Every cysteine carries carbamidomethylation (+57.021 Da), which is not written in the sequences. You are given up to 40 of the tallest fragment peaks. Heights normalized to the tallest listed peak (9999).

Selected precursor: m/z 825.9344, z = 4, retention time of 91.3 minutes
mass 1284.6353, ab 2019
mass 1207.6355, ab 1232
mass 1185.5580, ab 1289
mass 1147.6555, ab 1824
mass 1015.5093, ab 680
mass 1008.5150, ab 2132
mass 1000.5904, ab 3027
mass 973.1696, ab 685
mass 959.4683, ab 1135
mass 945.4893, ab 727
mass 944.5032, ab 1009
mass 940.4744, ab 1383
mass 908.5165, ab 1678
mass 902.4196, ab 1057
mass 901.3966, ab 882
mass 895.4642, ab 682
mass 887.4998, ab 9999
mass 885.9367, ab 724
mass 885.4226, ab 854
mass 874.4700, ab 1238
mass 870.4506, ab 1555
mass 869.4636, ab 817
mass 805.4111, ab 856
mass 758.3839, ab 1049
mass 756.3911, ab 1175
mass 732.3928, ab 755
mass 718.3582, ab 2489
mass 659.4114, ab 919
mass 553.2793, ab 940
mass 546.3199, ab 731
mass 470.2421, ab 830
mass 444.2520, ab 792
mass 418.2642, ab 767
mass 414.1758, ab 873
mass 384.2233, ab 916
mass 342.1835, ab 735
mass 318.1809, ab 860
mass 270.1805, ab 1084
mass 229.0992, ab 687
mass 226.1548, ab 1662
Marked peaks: 418.26 (y4), 546.32 (y5), 659.41 (y6), 887.50 (y8), 444.25 (y8++), 1000.59 (y9), 1147.66 (y10), 944.50 (y16++), 758.38 (y26++++), 270.18 (b3), 384.22 (b4), 940.47 (b9), 1185.56 (b11), 1284.64 (b12), 756.39 (b14++), 870.45 (b16++), 1008.52 (b18++), 718.36 (b19+++), 226.15 (internal PK), 229.10 (internal PM), 342.18 (internal LPM), 414.18 (internal FEH), 470.24 (internal PMLQ)
Peptide matches:
1. VLGNPKSDEMNVKVLDFEHFLPMLQTVAK via the M+1 peak [fairly high]
Formula: C149H239N37O43S2
Share of listed intensity explained: 71%
Bonds covered: 15 of 28
Species: Homo sapiens
Precursor neutral mass: 3299.708 Da (M+1 peak)

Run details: The sample derives from Homo sapiens. Experimental condition: clinical group: rheumatoid arthritis; material: CD14+ monocytes; method: LC-MS/MS Q Exactive. enzyme=trypsin. Spectra were acquired by HCD fragmentation.